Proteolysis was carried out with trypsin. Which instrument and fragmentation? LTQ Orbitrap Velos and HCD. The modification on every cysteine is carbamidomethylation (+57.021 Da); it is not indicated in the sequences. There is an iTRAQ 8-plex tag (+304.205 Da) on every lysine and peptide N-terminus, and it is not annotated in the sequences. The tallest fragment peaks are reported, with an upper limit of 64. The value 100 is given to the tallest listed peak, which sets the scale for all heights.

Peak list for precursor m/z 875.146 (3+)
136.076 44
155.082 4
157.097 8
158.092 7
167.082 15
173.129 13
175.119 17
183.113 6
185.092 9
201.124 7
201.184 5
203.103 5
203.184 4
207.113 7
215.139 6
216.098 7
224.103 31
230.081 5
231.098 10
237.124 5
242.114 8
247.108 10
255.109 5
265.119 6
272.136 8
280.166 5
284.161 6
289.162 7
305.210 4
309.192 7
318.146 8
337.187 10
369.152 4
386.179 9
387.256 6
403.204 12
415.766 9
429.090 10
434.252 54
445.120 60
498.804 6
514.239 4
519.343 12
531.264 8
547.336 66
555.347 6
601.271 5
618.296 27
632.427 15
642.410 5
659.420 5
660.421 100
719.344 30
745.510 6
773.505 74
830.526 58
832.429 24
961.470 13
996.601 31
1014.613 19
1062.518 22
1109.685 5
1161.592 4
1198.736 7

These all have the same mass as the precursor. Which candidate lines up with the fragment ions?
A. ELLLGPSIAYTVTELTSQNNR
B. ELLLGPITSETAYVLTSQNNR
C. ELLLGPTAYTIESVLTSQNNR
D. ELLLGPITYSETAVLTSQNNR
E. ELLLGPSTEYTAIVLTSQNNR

The answer is ELLLGPSIAYTVTELTSQNNR, option A. Tally of matched b and y ions: 17 for A, 12 for B, 12 for C, 12 for D and 13 for E.

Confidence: 99%
Marked peaks: 175.119 [y(1)+], 289.162 [y(2)+], 403.204 [y(3)+], 531.264 [y(4)+], 618.296 [y(5)+], 719.344 [y(6)+], 832.429 [y(7)+], 961.470 [y(8)+], 1062.518 [y(9)+], 1161.592 [y(10)+], 434.252 [b(1)+], 547.336 [b(2)+], 660.421 [b(3)+], 773.505 [b(4)+], 830.526 [b(5)+], 1014.613 [b(7)+], 1198.736 [b(9)+], 158.092 [y(1)-NH3+], 272.136 [y(2)-NH3+], 386.179 [y(3)-NH3+], 514.239 [y(4)-NH3+], 601.271 [y(5)-NH3+], 642.410 [b(3)-H2O+], 996.601 [b(7)-H2O+], 1109.685 [b(8)-H2O+], 519.343 [a(2)+], 632.427 [a(3)+], 745.510 [a(4)+], 155.082 [internal-GP], 157.097 [internal-PS-CO], 167.082 [internal-PS-H2O], 173.129 [internal-SI-CO], 183.113 [internal-SI-H2O], 185.092 [internal-PS], 201.124 [internal-SI], 203.103 [internal-TE-CO], 215.139 [internal-LT], 216.098 [internal-SQ], 224.103 [internal-GPS-H2O], 231.098 [internal-TE], 237.124 [internal-YT-CO], 242.114 [internal-GPS], 247.108 [internal-YT-H2O], 265.119 [internal-YT], 136.076 [imm. Y], 305.210 [tag ion]